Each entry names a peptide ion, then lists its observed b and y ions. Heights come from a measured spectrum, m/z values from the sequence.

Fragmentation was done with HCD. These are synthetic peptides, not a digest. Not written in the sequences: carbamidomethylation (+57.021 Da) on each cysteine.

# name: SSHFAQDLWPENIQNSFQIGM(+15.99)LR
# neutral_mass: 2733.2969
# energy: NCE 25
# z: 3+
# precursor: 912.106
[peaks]
288.203|4 = y2
435.238|3 = y3
459.199|3 = b4
492.260|29 = y4
530.236|3 = b5
536.746|3 = b9^2+
605.344|18 = y5
658.294|4 = b6
706.815|4 = b12^2+
733.403|16 = y6
763.357|25 = b13^2+
773.321|4 = b7
827.386|4 = b14^2+
831.917|100 = y14^2+
880.471|18 = y7
884.408|8 = b15^2+
886.405|38 = b8
924.957|14 = y15^2+
927.924|4 = b16^2+
967.503|18 = y8
1065.487|3 = b18^2+
1072.485|86 = b9
1081.546|30 = y9
1122.029|3 = b19^2+
1209.604|31 = y10
1322.688|3 = y11
1412.623|4 = b12
1525.707|7 = b13
1662.827|7 = y14

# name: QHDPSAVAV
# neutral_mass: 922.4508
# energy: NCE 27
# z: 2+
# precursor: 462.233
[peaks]
118.086|33 = y1
189.123|80 = y2
266.125|5 = b2
288.192|3 = y3
318.640|6 = b6^2+
368.175|19 = b7^2+
381.152|12 = b3
403.693|7 = b8^2+
565.237|2 = b5
636.274|79 = b6
735.342|100 = b7
806.379|32 = b8

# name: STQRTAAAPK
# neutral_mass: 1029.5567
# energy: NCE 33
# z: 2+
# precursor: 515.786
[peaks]
147.113|11 = y1
189.087|1 = b2
244.166|69 = y2
315.203|8 = y3
358.688|3 = b7^2+
394.206|2 = b8^2+
421.746|1 = y8^2+
472.270|2 = y9^2+
473.247|2 = b4
558.325|1 = y6
645.331|4 = b6
714.426|1 = y7
716.369|21 = b7
787.406|100 = b8
842.484|2 = y8